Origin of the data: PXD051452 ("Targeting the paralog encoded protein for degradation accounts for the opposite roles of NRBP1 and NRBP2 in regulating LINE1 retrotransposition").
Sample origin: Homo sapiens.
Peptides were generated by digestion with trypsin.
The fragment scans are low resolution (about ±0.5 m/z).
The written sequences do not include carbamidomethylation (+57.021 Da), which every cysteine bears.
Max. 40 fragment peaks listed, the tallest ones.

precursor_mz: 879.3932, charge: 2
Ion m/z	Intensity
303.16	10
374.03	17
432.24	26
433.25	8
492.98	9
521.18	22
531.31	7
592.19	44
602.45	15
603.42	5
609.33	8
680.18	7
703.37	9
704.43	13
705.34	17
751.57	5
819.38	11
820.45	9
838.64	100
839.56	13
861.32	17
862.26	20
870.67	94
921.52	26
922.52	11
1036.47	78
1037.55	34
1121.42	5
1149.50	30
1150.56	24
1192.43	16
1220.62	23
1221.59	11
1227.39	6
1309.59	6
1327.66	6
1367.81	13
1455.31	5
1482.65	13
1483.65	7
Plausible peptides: {"QM[+15.9949]DFAIDW[+31.9898]TAVEAGR": 0.90}
Calculated mass: 1756.7726 Da | Intensity explained: 74% | Protein: Patatin-like phospholipase domain-containing protein 6 (PNPLA6, Q8IY17) | Location: 640-654 | Neutral mass: 1756.772 Da | Order not shown by the fragments: Q1-M2, A13-R15
Assigned peaks:
- parent-H2O^2+, 870.67
- y9, 1036.47
- b5-NH3, 592.19
- y9 13C, 1037.55
- y10, 1149.50
- y4, 432.24
- y8, 921.52
- y10 13C, 1150.56
- y11, 1220.62
- b4-NH3, 521.18
- b6-NH3, 705.34
- b3-NH3, 374.03
- y6, 602.45
- y12, 1367.81
- y13, 1482.65
- b6-H2O, 704.43
- y11 13C, 1221.59
- b7-H2O, 819.38
- y8 13C, 922.52
- y3, 303.16
- y7, 703.37
- y4 13C, 433.25
- b5, 609.33
- y5, 531.31
- y13 13C, 1483.65
- b10, 1227.39
- b11-NH3, 1309.59
- y6 13C, 603.42